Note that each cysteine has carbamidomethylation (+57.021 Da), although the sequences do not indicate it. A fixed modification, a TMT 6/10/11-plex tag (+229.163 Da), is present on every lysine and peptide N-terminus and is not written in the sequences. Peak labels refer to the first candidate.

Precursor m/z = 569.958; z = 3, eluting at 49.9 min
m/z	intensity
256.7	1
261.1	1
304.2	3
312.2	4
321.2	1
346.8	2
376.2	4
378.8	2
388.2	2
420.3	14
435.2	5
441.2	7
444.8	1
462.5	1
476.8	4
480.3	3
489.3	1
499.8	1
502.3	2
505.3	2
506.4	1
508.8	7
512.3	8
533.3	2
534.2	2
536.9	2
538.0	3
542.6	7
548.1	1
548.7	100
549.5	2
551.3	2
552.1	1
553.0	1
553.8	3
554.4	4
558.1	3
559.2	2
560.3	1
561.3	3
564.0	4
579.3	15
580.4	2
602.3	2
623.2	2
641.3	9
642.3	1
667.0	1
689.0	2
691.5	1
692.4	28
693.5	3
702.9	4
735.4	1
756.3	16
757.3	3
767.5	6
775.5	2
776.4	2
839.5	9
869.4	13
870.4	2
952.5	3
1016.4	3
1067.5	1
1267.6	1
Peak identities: {"692.4": "b4", "756.3": "y6", "579.3": "b3", "420.3": "b5++", "869.4": "y7", "641.3": "y5", "839.5": "b5", "512.3": "y4", "508.8": "y8++", "441.2": "y3", "767.5": "b11++", "435.2": "y7++", "702.9": "b10++", "476.8": "b6++", "564.0": "parent-H2O+++", "1016.4": "y8", "304.2": "y2", "693.5": "b4 13C", "561.3": "b3-H2O", "952.5": "b6", "480.3": "b2", "757.3": "y6 13C", "378.8": "y6++", "870.4": "y7 13C", "580.4": "b3 13C", "1067.5": "b7", "642.3": "y5 13C"}
Ranking:
1) YSVIM[Oxidation]LDEAHER	almost certain
Modifications: oxidation on M5
Molecular formula: C71[13C]4H119N18[15N]O24S
Share of listed intensity explained: 51%
Bond coverage: 10 of 11
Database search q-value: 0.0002
Order not fixed by the main ion series: Y1-S2

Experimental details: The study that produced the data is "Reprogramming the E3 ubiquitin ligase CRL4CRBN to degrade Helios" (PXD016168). Origin (species): Homo sapiens. Sample conditions: run type: fraction series; strain: Jurkat; material: cells; health: T-cell acute lymphoblastic leukemia cell line; time: 4 hours; tmt channels: vehicle (DMSO) x3, ALV1 1 µM, ALV2 1 µM; fraction: 4. The peptides result from digestion with trypsin. These are CID spectra acquired on Orbitrap Fusion Lumos. Fragments were measured at unit resolution, so match them within 0.5 m/z.